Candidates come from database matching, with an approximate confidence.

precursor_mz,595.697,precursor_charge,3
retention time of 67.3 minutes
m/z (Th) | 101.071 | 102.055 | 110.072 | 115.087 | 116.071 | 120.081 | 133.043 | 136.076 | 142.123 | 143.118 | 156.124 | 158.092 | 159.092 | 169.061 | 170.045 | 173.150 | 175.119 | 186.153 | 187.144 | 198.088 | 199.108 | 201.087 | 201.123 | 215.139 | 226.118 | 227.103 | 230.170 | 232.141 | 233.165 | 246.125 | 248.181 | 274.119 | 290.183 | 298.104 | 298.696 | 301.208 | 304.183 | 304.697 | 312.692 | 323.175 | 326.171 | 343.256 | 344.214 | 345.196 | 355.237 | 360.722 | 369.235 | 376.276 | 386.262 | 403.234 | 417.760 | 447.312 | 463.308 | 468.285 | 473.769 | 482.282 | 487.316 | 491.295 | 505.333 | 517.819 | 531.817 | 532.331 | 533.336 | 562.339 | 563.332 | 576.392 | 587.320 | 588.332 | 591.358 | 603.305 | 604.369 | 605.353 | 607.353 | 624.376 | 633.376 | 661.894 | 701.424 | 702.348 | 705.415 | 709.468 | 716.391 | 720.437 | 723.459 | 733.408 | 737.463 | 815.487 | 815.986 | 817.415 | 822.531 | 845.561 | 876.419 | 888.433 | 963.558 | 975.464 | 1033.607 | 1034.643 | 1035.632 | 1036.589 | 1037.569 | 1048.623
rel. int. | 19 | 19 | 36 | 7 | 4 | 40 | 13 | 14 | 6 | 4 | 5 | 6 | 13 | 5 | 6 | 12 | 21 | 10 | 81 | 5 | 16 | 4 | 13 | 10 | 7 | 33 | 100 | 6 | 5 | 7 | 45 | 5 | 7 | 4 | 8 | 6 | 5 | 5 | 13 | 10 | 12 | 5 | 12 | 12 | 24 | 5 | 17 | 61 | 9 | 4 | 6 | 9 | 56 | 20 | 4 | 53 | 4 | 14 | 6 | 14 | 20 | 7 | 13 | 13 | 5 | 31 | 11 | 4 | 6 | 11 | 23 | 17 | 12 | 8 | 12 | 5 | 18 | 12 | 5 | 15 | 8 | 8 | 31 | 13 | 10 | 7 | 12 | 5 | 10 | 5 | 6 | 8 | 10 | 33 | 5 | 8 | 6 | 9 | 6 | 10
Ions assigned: 376.276 y1 +K[+229.1629], 463.308 y2 +S, 576.392 y3 +L, 723.459 y4 +F, 822.531 y5 +V, 1048.623 y7 +PE, 487.316 b2 +[+229.1629]-RT, 624.376 b3 +H, 312.692 b3 2+, 737.463 b4 +L, 369.235 b4 2+, 417.760 b5 2+ +P, 963.558 b6 +E, 482.282 b6 2+, 531.817 b7 2+ +V, 605.353 b8 2+ +F, 661.894 b9 2+ +L, 705.415 b10 2+ +S, 607.353 b3-NH3, 304.183 b3-NH3 2+, 720.437 b4-NH3, 360.722 b4-NH3 2+, 473.769 b6-NH3 2+, 709.468 a4, 326.171 internal-PEV, 102.055 imm. E, 110.072 imm. H, 120.081 imm. F, 230.170 whole tag
Candidate peptides:
  [+229.1629]-RTHLPEVFLSK[+229.1629], probability 99%
Modifications: a TMT 6/10/11-plex tag on the N-terminus and a TMT 6/10/11-plex tag on K11 | Elemental formula: C77[13C]8H139N19[15N]2O20 | Theoretical neutral mass: 1784.0714 Da | Explained intensity: 43% | Protein's organism: Canis lupus | Precursor neutral mass: 1784.069 Da

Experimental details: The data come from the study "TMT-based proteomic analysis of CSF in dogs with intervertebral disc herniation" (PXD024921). The biological material was derived from Canis lupus familiaris. The study profiles cerebrospinal fluid proteins in dogs with intervertebral disc herniation and in healthy control dogs, to find disease-related proteins and pathways. Nine affected and six healthy dogs were labelled with TMT 10-plex across two multiplexed experiments, each including a pooled internal standard. Metabolomics was done separately. Conditions of this sample: material: cerebrospinal fluid; multiplexed groups: intervertebral disc herniation and healthy control, with pooled internal standard. The protease here was trypsin. Recorded on Q Exactive Plus.